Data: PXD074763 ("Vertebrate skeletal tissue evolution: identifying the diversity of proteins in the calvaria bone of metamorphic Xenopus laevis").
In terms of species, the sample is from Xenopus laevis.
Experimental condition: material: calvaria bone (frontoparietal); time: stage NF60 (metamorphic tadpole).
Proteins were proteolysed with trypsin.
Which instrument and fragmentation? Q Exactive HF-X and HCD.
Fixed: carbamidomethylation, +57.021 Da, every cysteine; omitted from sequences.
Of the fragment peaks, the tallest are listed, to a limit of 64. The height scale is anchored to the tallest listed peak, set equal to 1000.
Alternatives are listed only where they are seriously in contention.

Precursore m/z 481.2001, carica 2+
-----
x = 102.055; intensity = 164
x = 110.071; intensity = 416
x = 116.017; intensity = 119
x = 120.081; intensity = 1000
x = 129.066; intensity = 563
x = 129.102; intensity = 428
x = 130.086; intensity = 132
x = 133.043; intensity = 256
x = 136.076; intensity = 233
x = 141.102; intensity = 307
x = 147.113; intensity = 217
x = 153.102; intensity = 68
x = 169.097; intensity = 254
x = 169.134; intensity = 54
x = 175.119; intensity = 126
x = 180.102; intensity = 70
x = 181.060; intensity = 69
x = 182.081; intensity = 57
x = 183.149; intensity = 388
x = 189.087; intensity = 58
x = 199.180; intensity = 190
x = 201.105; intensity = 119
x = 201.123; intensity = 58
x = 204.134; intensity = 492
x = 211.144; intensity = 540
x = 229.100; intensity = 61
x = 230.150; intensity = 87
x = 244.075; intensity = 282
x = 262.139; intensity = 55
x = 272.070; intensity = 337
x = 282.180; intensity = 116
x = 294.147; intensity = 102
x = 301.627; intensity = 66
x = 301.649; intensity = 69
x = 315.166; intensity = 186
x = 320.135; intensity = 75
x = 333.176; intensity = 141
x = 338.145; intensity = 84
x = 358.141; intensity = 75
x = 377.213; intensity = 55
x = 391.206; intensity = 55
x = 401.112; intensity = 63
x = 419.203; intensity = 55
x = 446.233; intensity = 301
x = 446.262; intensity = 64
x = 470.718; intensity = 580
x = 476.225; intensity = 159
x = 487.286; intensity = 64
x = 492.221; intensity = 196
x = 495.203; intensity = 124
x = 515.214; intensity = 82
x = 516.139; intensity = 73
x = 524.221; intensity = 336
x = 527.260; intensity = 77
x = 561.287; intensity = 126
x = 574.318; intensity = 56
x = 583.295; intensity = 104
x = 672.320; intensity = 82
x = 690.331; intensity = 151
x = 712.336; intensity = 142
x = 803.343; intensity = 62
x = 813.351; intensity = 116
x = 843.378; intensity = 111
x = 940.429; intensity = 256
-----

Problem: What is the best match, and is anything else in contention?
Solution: (pyro)-QCEDLEGK (near certain)

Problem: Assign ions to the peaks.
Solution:
y2 204.134
y1-H2O 129.102
b2 272.070
a2 244.075
immonium C(cam) 133.043
y1 147.113
y3-H2O 315.166
immonium E 102.055
y6 690.331
y3 333.176
y1-NH3 130.086
y5 561.287
y6-H2O 672.320
b4 516.139
y4 446.262
b3 401.112

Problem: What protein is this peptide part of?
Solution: Integrin beta-like protein 1 (itgbl1, Q5M9B3), residues 361 to 368 (shared; other genes: 2).

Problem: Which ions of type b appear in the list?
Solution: b2, b3 and b4.